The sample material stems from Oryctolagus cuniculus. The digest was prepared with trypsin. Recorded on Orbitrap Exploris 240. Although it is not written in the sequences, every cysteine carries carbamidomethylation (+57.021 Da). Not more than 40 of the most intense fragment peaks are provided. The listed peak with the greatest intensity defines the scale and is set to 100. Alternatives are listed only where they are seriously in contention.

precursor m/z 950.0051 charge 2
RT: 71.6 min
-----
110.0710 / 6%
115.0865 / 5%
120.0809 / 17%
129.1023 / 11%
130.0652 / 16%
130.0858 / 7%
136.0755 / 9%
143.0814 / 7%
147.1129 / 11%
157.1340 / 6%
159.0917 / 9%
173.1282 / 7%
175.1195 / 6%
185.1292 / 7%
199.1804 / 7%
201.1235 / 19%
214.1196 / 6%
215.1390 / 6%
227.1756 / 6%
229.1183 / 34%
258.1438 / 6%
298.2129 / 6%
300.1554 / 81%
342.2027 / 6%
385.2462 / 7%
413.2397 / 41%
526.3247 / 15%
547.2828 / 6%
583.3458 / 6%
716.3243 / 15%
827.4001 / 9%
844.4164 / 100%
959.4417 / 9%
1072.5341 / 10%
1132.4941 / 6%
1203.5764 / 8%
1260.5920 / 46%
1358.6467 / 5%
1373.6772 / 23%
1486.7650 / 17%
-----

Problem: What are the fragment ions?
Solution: 147.1129 y1 +K, 547.2828 y4 +RDE, 844.4164 y7 +PAE, 959.4417 y8 +D, 1072.5341 y9 +L, 1203.5764 y10 +M, 1260.5920 y11 +G, 1373.6772 y12 +L, 1486.7650 y13 +L, 229.1183 b2 +DL, 300.1554 b3 +A, 413.2397 b4 +I, 526.3247 b5 +L, 129.1023 y1-H2O, 130.0858 y1-NH3, 258.1438 y2-H2O, 201.1235 a2, 385.2462 a4, 157.1340 internal LA-CO, 185.1292 internal LA, 199.1804 internal IL-CO, 227.1756 internal IL, 298.2129 internal LAI

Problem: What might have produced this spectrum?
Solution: DLAILLGMLDPAERDEK [0.90]